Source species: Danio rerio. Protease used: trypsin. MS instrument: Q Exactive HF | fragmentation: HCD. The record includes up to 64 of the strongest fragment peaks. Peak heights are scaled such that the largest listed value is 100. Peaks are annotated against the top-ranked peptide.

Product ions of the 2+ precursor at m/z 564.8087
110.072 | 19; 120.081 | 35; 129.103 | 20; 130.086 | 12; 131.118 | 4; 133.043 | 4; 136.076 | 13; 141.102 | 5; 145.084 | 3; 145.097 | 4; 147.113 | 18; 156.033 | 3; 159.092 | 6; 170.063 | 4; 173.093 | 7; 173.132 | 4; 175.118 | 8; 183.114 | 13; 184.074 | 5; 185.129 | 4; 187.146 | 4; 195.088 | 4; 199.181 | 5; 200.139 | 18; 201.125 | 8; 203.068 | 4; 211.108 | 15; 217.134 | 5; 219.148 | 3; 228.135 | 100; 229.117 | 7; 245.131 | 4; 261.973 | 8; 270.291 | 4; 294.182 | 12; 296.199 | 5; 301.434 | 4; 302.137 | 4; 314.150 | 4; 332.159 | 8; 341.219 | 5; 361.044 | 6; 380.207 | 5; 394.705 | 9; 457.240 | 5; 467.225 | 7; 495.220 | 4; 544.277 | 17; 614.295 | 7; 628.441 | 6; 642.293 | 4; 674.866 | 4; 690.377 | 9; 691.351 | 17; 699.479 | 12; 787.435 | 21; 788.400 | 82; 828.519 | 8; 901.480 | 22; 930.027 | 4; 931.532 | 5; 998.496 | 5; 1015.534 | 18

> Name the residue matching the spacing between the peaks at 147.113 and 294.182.
The residue mass of phenylalanine (F) is 147.068, which matches the gap of 147.069.

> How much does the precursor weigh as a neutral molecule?
The calculation (m/z − 1.00728) × 2 returns 1127.603 Da.

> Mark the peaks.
[(147.113, "y1"), (294.182, "y2"), (457.240, "y3"), (544.277, "y4"), (691.351, "y5"), (788.400, "y6"), (394.705, "y6^2+"), (901.480, "y7"), (1015.534, "y8"), (228.135, "b2"), (341.219, "b3"), (129.103, "y1-H2O"), (130.086, "y1-NH3"), (998.496, "y8-NH3"), (211.108, "b2-NH3"), (200.139, "a2"), (217.134, "int(PF-CO)"), (245.131, "int(PF)"), (314.150, "int(PFS-H2O)"), (332.159, "int(PFS)"), (642.293, "int(PFSYF)"), (120.081, "F immonium"), (136.076, "Y immonium")]

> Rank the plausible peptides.
INLPFSYFK
Estimated probability: 0.99

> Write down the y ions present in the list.
y1, y2, y3, y4, y5, y6, y7 and y8.

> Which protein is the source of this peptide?
Uncharacterized protein muc5.2 (muc5.2, A0AB32TF33), residues 5530 to 5538.

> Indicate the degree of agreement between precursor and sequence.
m/z (calc) = 564.8080; error = +1.2 ppm.